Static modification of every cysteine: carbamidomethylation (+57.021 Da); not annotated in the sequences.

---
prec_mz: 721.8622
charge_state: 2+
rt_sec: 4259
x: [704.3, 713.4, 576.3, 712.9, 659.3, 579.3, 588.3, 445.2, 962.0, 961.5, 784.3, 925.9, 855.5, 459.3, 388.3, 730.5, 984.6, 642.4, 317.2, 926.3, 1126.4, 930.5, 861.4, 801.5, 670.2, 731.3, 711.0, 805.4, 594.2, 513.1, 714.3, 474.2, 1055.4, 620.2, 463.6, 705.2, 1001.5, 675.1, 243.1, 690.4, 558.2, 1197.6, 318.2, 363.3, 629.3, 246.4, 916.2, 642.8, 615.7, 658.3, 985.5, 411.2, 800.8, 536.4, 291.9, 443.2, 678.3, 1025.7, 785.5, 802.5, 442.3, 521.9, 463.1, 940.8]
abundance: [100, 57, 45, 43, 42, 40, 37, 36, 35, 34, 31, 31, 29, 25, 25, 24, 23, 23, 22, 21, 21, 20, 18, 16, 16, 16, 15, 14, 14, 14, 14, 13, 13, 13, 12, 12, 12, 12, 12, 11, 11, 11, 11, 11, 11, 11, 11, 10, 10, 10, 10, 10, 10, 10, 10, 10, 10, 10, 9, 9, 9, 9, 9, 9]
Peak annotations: y3 (317.2), y4 (388.3), y5 (459.3), y6 (588.3), y7 (659.3), y8 (730.5), y9 (801.5), y10 (930.5), y11 (1001.5), b5 (442.3), b7 (642.4), b9 (784.3), b10 (855.5), b12 (1055.4), b13 (1126.4), b14 (1197.6), b11 or y11-NH3 (984.6), p-H2O++ (712.9), b9 M+1 (785.5), y9 M+1 (802.5)
Interpretation: VAAAEAEAAAEAAAAR (99%)
Modifications: none | Mass error: -4.3 ppm | Cleavages seen: 10 of 15 | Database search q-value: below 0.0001 | Source protein: Calponin-homology (CH) domain-containing protein (AB1Y20_004904, A0AB34IZJ4) | Protein positions: 708-723 | Order not fixed by the main ion series: V1-E5, A15-R16

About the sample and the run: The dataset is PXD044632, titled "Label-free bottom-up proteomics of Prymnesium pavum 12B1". The sample under study is from Prymnesium parvum. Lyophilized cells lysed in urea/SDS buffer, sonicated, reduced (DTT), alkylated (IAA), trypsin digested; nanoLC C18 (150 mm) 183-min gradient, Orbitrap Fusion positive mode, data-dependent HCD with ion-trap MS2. Experimental condition: strain: 12B1; material: lyophilized cell pellet; extract: tryptic peptides (urea/SDS lysate). The protein sample was treated with trypsin for digestion. Acquired on Orbitrap Fusion with CID. The fragment scans are low resolution (about ±0.5 m/z).